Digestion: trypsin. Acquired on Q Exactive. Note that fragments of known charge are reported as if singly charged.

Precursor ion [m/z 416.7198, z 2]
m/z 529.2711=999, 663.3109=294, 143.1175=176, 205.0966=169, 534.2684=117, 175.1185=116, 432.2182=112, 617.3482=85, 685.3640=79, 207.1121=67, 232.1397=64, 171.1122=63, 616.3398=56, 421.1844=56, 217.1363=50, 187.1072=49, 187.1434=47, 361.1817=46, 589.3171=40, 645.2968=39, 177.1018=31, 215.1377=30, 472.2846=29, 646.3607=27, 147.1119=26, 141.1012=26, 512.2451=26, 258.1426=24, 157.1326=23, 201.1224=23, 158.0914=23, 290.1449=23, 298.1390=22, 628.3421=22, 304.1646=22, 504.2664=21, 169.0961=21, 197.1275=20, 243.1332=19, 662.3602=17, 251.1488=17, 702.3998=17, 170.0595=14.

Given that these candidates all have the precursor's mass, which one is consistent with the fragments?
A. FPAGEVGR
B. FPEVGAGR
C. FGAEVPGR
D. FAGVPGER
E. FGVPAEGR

Final answer: E, FGVPAEGR.

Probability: 99%
Annotation: 141.10 is int(PA-CO); 158.09 is y1-NH3; 169.10 is int(PA); 175.12 is y1; 177.10 is a2; 197.13 is int(VP); 205.10 is b2; 232.14 is y2; 298.14 is int(PAE); 304.16 is b3; 361.18 is y3; 432.22 is y4; 512.25 is y5-NH3; 529.27 is y5; 628.34 is y6; 685.36 is y7